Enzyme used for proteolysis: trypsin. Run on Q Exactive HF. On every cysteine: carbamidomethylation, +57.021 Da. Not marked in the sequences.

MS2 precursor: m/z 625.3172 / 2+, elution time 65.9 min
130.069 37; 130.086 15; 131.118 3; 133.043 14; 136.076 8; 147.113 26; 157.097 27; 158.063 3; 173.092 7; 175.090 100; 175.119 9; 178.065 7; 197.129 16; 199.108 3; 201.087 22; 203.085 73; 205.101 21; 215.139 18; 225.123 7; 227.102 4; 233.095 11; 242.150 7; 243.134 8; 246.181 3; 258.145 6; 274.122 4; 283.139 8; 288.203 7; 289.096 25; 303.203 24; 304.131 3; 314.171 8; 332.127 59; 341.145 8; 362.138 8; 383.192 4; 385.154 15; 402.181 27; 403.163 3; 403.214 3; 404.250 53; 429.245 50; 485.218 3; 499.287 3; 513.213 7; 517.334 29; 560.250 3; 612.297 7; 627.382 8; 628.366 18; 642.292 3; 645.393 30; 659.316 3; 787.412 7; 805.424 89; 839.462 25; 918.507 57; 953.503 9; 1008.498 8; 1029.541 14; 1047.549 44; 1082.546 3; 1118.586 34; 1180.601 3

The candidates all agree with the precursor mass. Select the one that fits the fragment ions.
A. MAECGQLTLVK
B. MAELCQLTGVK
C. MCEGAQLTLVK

B, peptide MAELCQLTGVK. Counting the matched b and y ions gives 7 for A, 13 for B and 3 for C.

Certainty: secure
Matched peaks: 130.086 y(1)-NH3, 133.043 imm C(cam), 147.113 y(1), 157.097 int GV, 173.092 int AE-CO, 175.090 a(2), 197.129 int LT-H2O, 201.087 int AE, 203.085 b(2), 215.139 int LT, 225.123 int EL-H2O, 242.150 int QL, 243.134 int EL, 246.181 y(2), 258.145 int TGV, 274.122 int LC, 289.096 int CQ, 303.203 y(3), 304.131 a(3), 314.171 int AEL, 332.127 b(3), 385.154 int ELC-H2O, 402.181 int LCQ, 403.163 int ELC, 403.214 y(7)++, 404.250 y(4), 517.334 y(5), 627.382 y(6)-H2O, 628.366 y(6)-NH3, 645.393 y(6), 787.412 y(7)-H2O, 805.424 y(7), 918.507 y(8), 1029.541 y(9)-H2O, 1047.549 y(9), 1118.586 y(10)